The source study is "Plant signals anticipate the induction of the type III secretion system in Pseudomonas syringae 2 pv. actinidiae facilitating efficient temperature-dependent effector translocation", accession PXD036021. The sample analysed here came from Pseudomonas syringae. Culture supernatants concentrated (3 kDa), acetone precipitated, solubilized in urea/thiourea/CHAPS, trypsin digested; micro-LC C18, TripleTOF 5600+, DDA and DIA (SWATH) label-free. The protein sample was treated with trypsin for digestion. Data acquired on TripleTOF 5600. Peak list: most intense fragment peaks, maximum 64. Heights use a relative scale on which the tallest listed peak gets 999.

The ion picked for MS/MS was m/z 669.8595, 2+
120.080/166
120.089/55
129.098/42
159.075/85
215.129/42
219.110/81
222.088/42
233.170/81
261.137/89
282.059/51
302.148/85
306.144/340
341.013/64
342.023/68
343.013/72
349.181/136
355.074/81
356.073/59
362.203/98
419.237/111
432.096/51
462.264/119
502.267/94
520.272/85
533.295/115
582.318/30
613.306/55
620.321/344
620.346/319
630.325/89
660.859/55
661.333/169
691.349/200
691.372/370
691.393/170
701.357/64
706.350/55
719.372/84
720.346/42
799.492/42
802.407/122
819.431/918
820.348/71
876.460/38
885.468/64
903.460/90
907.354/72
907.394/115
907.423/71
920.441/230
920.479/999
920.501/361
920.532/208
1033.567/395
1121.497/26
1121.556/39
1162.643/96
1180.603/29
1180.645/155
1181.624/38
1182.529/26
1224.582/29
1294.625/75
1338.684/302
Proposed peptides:
- SAFLTQASALSSR, probability 0.99
Mods: none
Chemical formula: C57H95N17O20
Precursor mass error: +7.9 ppm
Explained intensity: 57%
From protein: Flagellar hook-associated protein 1 (CFBP3840_01798, A0A2K4WSH3)
Taxon: Pseudomonas syringae
Order not fixed by the main ion series: S1-A2, S11-R13
Assigned peaks: 349.181: y3 | 462.264: y4 | 533.295: y5 | 620.346: y6 | 691.372: y7 | 819.431: y8 | 920.479: y9 | 1033.567: y10 | 1180.645: y11 | 159.075: b2 | 306.144: b3 | 520.272: b5 | 719.372: b7 | 802.407: y8-NH3 | 903.460: y9-NH3 | 1162.643: y11-H2O | 582.318: y11-NH3++ | 502.267: b5-H2O | 630.325: b6-H2O | 701.357: b7-H2O | 660.859: prec-H2O++ | 661.333: prec-NH3++ | 120.080: imm. F